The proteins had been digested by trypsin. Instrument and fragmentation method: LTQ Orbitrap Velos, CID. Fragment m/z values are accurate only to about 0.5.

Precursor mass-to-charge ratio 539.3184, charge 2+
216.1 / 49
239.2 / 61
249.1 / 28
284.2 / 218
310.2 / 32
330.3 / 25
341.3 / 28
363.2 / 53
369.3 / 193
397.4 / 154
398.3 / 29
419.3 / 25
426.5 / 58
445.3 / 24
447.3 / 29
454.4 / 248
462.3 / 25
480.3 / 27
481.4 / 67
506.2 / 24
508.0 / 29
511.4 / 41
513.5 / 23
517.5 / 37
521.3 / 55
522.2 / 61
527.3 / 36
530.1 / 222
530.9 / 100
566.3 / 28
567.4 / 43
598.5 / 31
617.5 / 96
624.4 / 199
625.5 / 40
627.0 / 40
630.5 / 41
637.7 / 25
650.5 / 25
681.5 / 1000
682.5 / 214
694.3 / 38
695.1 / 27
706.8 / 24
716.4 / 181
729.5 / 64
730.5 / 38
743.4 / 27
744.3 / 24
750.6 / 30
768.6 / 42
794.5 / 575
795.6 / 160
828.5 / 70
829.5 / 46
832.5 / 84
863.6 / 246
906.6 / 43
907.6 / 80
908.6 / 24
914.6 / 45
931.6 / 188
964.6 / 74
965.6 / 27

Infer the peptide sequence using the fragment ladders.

In neutral form, the 2+ precursor at m/z 539.3184 has a mass of 1076.622 Da.

y ladder (C-terminus first), start = water + proton (19.018):
y2 310.2: +291.2 = a gap that could be K/Q + Y
y4 480.3: +170.1 = a gap that could be A + V, or G + L/I
y5 567.4: +87.1 = S
y6 624.4: +57.0 = G
y7 681.5: +57.1 = G
y8 794.5: +113.0 = L/I
y9 907.6: +113.1 = L/I
y10 964.6: +57.0 = G
Subtracting the last y ion from MH+: 113.0 = L/I

Starting from a proton (1.007), the b series reads from the N-terminus:
b? 397.4: +396.4 = a stretch of undetermined residues
b? 454.4: +57.0 = G
b? 511.4: +57.0 = G
b? 598.5: +87.1 = S
b? 768.6: +170.1 = a gap that could be A + V, or G + L/I
b? 931.6: +163.0 = Y
The last b ion falls 128.0 short of MH+ minus water, which corresponds to K/Q

Result: LGLLGGS[170.1]Y(K/Q), incomplete where a mass is shown. Read L as L or I.

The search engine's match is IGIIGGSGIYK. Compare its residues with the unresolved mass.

170.1 = GI (calculated 170.106)
Total: 1076.623 Da calculated, 1076.622 Da from the precursor.

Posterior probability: 99%
Identified fragments: 310.2 [y2], 480.3 [y4], 567.4 [y5], 624.4 [y6], 681.5 [y7], 794.5 [y8], 907.6 [y9], 964.6 [y10], 397.4 [b4], 454.4 [b5], 511.4 [b6], 598.5 [b7], 768.6 [b9], 931.6 [b10], 750.6 [b9-18], 369.3 [a4], 284.2 [b3 or y5(2+)], 398.3 [b4 13C], 625.5 [y6 13C], 682.5 [y7 13C], 795.6 [y8 13C], 908.6 [y9 13C], 965.6 [y10 13C]